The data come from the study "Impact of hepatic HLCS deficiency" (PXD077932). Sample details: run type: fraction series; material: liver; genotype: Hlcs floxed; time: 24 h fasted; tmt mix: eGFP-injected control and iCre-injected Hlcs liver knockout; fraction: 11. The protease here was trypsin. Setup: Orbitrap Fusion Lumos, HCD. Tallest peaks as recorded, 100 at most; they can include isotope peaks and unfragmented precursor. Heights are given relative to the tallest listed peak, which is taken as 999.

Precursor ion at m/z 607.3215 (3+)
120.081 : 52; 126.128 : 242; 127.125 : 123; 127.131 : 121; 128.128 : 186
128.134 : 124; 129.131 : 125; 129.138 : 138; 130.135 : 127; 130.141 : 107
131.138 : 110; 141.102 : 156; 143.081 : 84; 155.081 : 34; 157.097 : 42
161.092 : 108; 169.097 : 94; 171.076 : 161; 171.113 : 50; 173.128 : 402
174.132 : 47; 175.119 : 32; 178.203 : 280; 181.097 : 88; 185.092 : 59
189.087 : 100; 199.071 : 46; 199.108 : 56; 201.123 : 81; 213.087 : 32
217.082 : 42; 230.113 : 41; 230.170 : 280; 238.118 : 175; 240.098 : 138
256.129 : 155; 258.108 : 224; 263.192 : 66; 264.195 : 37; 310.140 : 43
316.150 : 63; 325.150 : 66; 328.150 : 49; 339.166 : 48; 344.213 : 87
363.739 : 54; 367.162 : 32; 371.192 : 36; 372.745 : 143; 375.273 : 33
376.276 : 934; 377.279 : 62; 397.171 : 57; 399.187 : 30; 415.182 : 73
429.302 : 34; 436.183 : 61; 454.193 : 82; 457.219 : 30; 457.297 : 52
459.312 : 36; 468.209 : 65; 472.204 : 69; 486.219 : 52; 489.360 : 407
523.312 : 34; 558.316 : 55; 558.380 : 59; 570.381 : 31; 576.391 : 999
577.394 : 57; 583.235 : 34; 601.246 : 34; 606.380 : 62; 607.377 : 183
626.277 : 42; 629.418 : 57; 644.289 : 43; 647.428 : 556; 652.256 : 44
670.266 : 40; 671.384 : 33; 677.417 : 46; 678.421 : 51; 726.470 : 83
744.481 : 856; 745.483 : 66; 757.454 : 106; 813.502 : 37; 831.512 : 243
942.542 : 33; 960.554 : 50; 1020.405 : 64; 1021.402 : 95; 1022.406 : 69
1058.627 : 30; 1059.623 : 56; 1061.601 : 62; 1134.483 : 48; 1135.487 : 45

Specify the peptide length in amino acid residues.
16 residues.

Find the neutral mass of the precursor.
That works out to 1818.943 Da: (m/z − 1.00728) × 3.

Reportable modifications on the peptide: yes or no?
Yes. Reportable: a TMT 6/10/11-plex tag on K16.

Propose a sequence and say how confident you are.
STSIDTGPTESPASLK(+229.16) [secure]

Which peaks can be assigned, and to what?
376.276 y1, 489.360 y2, 576.391 y3, 647.428 y4, 744.481 y5, 372.745 y5++, 831.512 y6, 960.554 y7, 1061.601 y8, 189.087 b2, 558.380 y3-H2O, 629.418 y4-H2O, 726.470 y5-H2O, 363.739 y5-H2O++, 813.502 y6-H2O, 942.542 y7-H2O, 171.076 b2-H2O, 258.108 b3-H2O, 371.192 b4-H2O, 486.219 b5-H2O, 644.289 b7-H2O, 161.092 a2, 141.102 PA-CO internal, 155.081 GP internal, 157.097 SP-CO internal, 169.097 PA internal, 171.113 PT-CO internal, 173.128 SI-CO internal, 181.097 PT-H2O internal, 185.092 SP internal, 199.071 DT-H2O internal, 199.108 PT internal, 201.123 SI internal, 217.082 DT internal, 238.118 TGP-H2O internal, 256.129 TGP internal, 310.140 PTE-H2O internal, 316.150 SID internal, 328.150 PTE internal, 415.182 PTES internal, 230.170 whole tag, 126.128 reporter, 127.125 reporter, 127.131 reporter, 128.128 reporter, 128.134 reporter, 129.131 reporter, 129.138 reporter, 130.135 reporter, 130.141 reporter, 131.138 reporter, 174.132 SI-CO internal isotope, 377.279 y1 isotope, 577.394 y3 isotope, 745.483 y5 isotope

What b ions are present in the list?
b2.